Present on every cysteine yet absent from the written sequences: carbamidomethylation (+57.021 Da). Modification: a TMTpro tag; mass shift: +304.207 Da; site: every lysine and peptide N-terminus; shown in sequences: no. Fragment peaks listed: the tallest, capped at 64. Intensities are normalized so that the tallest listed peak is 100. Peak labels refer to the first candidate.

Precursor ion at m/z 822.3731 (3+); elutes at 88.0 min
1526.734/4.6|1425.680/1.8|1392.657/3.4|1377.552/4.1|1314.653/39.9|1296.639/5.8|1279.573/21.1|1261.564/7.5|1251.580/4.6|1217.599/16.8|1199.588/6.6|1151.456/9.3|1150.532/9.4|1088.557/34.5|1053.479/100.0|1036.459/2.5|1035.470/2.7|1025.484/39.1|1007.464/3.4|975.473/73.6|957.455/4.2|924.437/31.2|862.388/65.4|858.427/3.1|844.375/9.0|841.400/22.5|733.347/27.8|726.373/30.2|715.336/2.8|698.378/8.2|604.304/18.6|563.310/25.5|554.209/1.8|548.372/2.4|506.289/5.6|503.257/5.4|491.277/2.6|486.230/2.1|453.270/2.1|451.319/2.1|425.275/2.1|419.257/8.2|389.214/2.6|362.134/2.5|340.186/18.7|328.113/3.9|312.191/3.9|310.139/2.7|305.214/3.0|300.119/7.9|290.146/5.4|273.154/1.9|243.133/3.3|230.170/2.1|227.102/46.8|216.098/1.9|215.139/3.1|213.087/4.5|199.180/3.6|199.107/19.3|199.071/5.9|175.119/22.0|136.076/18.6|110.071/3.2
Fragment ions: 175.119 (y1 +R), 290.146 (y2 +D), 389.214 (y3 +V), 503.257 (y4 +N), 604.304 (y5 +T), 733.347 (y6 +E), 862.388 (y7 +E), 975.473 (y8 +I), 1088.557 (y9 +I), 1217.599 (y10 +E), 1314.653 (y11 +P), 419.257 (b1 +N), 506.289 (b2 +S), 563.310 (b3 +G), 726.373 (b4 +Y), 841.400 (b5 +D), 1151.456 (b7 +T(+79.97)E), 1377.552 (b9 +PE), 486.230 (y4-NH3), 715.336 (y6-H2O), 844.375 (y7-H2O), 957.455 (y8-H2O), 1199.588 (y10-H2O), 1296.639 (y11-H2O), 1425.680 (y12-H2O), 1526.734 (y13-H3PO4), 924.437 (b6-H3PO4), 1053.479 (b7-H3PO4), 1150.532 (b8-H3PO4), 1279.573 (b9-H3PO4), 1392.657 (b10-H3PO4), 698.378 (a4), 199.107 (int(EP-CO)), 215.139 (int(EI-CO)), 216.098 (int(TN)), 227.102 (int(EP)), 243.133 (int(EI)), 340.186 (int(PEI)), 453.270 (int(PEII)), 136.076 (Imm-Y), 305.214 (whole tag)
Top hit: NSGYDT(+79.97)EPEIIEETNVDR, confident, 99%
Cleavages seen: 16 of 17
Neutral mass: 2464.097 Da
Order taken from the database: T6-E7

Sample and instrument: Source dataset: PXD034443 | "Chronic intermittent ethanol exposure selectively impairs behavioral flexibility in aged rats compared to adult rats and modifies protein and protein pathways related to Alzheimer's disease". The sample was prepared from Rattus norvegicus. Recorded for this sample: material: hippocampus; time: young adult (8 weeks old at start); extract: phosphopeptide enrichment; tmt mix: ethanol gavage and water gavage rats; fraction: 3. Enzyme: trypsin. Tandem mass spectra were obtained on Q Exactive HF.